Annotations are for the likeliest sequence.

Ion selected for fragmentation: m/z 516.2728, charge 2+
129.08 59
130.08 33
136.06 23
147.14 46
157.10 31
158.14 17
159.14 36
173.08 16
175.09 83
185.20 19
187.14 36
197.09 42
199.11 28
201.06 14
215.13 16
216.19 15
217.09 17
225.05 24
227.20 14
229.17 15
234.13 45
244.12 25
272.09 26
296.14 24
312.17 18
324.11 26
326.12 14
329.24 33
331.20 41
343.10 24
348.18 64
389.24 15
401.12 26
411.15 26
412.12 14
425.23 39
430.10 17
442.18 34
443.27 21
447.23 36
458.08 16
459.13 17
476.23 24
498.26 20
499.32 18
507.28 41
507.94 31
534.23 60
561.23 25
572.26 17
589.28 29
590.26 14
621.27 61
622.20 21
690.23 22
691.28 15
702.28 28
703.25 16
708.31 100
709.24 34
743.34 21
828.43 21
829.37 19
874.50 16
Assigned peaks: 129.08 is y1-H2O, 147.14 is y1, 197.09 is a2, 217.09 is y2-NH3, 225.05 is b2, 234.13 is y2, 296.14 is a3, 324.11 is b3, 348.18 is y3, 411.15 is b4, 447.23 is y4, 498.26 is b5, 507.28 is precursor-H2O^2+, 534.23 is y5, 621.27 is y6, 622.20 is y6 13C, 708.31 is y7, 709.24 is y7 13C
What it could be: {"[-17.0265]-QLVSSSVNSK": "very high, 99%"}
Modifications: ammonia loss on the N-terminus; Chemical formula: C43H74N12O17; Theoretical neutral mass: 1030.5295 Da; Intensity explained: 41%; Backbone bonds with an ion: 8 of 9; Protein's organism: Mus musculus; Precursor neutral mass: 1030.531 Da

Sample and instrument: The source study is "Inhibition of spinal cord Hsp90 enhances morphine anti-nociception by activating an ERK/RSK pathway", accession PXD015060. The sample was taken from Mus musculus. Measurements were performed with Orbitrap Fusion Lumos as the instrument. Fragment masses are of low resolution, good to about 0.5 m/z.